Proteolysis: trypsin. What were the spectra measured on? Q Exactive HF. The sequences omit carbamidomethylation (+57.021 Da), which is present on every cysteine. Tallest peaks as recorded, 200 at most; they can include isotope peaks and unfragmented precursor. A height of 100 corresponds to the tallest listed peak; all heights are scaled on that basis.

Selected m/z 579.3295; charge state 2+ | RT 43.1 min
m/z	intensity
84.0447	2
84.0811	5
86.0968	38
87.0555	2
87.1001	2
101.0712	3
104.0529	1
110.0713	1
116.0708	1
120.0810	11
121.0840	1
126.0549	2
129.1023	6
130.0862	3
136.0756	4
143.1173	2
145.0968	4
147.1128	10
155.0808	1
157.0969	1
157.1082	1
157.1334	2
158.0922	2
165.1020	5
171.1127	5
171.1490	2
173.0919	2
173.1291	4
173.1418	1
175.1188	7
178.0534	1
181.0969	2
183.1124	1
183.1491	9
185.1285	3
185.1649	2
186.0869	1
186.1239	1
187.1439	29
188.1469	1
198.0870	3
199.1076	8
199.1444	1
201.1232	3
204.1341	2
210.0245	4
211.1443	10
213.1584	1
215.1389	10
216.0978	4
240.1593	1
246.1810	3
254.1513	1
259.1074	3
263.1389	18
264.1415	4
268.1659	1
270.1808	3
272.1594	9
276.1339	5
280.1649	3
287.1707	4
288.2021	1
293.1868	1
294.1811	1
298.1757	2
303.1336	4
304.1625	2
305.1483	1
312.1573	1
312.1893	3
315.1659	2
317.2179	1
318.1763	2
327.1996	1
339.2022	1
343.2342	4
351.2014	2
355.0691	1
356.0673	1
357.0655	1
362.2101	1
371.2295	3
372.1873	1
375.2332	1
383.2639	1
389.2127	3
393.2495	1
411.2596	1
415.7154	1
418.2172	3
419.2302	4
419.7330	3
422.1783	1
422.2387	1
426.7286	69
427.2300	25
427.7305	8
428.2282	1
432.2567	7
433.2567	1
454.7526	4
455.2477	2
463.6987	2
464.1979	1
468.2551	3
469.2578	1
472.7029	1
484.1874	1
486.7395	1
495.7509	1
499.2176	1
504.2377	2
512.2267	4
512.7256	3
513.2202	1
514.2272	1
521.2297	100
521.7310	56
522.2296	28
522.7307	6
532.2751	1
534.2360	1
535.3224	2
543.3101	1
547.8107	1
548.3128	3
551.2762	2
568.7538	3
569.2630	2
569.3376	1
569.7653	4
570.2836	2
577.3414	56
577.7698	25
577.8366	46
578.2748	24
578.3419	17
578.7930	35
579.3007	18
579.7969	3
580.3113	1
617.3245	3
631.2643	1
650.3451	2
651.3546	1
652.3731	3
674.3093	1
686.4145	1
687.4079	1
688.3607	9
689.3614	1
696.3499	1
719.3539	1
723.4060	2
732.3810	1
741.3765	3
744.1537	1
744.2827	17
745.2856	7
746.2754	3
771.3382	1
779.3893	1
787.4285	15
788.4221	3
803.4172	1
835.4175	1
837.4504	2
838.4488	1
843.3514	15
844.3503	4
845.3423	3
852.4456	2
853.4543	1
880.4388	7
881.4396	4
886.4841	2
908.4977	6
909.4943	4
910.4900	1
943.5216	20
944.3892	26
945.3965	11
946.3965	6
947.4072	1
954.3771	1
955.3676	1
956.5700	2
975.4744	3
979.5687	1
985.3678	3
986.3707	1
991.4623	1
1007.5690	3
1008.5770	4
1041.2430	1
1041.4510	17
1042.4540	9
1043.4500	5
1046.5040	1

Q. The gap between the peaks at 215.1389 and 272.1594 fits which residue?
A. Between the peaks lies a gap of 57.0205, matching glycine (G), for which the residue mass is 57.0215.

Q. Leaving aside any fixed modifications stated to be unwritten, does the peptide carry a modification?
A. The answer is no.

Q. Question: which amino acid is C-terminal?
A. Residue: lysine (K).

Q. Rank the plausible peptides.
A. {"TIGVVALDANGK": 0.99}

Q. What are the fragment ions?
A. immonium K-17 at 84.0811; immonium L/I at 86.0968; immonium N at 87.0555; immonium L/I M+1 at 87.1001; y(1)-18 at 129.1023; y(1)-17 at 130.0862; y(1) at 147.1128; y(2)-18 at 186.1239; a(2) at 187.1439; a(2) M+1 at 188.1469; y(2) at 204.1341; b(2) at 215.1389; b(3)-18 at 254.1513; internal-IGV at 270.1808; b(3) at 272.1594; y(3) at 318.1763; internal-GVVA at 327.1996; a(4) at 343.2342; b(4) at 371.2295; y(4)-17 at 372.1873; internal-VVAL at 383.2639; y(4) at 389.2127; y(5) at 504.2377; y(6) at 617.3245; y(7) at 688.3607; y(7) M+1 at 689.3614; y(8) at 787.4285; y(10) at 943.5216